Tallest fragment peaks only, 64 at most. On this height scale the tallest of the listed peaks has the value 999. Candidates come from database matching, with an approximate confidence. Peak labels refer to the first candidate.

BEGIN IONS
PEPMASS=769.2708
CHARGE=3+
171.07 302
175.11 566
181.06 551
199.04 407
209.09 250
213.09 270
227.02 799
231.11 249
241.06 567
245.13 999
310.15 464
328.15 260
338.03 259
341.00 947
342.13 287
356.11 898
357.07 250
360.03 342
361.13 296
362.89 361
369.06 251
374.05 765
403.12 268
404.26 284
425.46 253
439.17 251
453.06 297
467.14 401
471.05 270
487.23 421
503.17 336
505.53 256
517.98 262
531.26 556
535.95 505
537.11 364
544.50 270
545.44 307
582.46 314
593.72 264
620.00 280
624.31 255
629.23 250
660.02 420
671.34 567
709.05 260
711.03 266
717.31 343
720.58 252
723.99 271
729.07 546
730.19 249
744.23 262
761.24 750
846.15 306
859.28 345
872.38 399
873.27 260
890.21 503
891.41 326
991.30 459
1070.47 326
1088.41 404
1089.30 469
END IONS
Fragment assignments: 175.11 y1+ +R | 629.23 y5+ | 859.28 y7+ +TE | 545.44 y9++ +TE | 593.72 y10++ +P | 245.13 b2+ +ED | 374.05 b3+ +E | 503.17 b4+ +E | 991.30 b8+ | 660.02 b11++ +EPT | 531.26 y5-H3PO4+ | 761.24 y7-H3PO4+ | 1089.30 y9+ or y18++
Ranked matches:
#1 EDEEEDEDEPTETET(ph)SGER - fairly high, 85%
#2 EDEEEDEDEPTETETS(ph)GER - very low, 15%
The site of the modification is ambiguous.
Modifications: phosphorylation on T15; Elemental formula: C85H129N22O51P; Monoisotopic mass: 2304.7915 Da; Backbone bonds with an ion: 10 of 18; Protein match: Proline-rich AKT1 substrate 1 (Akt1s1, Q9D1F4); Residues: 102-120; Neutral mass: 2304.791 Da; Residues whose order the peaks leave open: E1-D2, E5-D8, T13-E14, T15-E18

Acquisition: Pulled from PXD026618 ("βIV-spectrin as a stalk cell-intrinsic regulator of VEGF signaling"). The specimen is from Mus musculus. Recorded for this sample: material: endothelial cells; extract: phosphopeptide enrichment, Fe-NTA. Analysis was carried out on Orbitrap Fusion Lumos. Fragment tolerance: 0.5 m/z.